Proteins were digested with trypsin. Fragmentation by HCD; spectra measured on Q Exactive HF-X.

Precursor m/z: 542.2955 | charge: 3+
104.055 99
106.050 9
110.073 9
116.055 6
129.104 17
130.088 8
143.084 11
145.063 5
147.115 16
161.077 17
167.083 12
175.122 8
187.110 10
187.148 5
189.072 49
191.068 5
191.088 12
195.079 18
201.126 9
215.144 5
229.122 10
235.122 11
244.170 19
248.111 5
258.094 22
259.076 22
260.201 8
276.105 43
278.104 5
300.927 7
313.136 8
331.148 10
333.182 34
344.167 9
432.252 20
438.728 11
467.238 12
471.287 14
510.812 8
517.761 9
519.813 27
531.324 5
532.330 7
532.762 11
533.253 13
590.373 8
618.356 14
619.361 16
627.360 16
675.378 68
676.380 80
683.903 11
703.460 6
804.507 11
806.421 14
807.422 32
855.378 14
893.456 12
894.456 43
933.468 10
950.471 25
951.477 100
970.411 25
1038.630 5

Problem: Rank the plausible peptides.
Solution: [Gln->pyro-Glu]-QM[Oxidation]ITNPHTISSIKR [almost certain]

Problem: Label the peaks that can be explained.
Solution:
- 175.122: y1+
- 590.373: y5+
- 703.460: y6+
- 804.507: y7+
- 471.287: y8++
- 1038.630: y9+
- 519.813: y9++
- 627.360: y11++
- 683.903: y12++
- 259.076: b2+
- 510.812: y9-H2O++
- 618.356: y11-H2O++
- 195.079: b2-CH4SO+
- 344.167: a3+
- 104.055: immonium M
- 110.073: immonium H
Likely co-fragmented peptide: MGSMGSVVGEK, 2+, precursor 541.26. Ions: y1+ 147.115, b2+ 189.072, b3+ 276.105, y3+ 333.182, y4+ 432.252, y5+ 531.324, y7+ 675.378, y8+ 806.421, y9+ 893.456, y10+ 950.471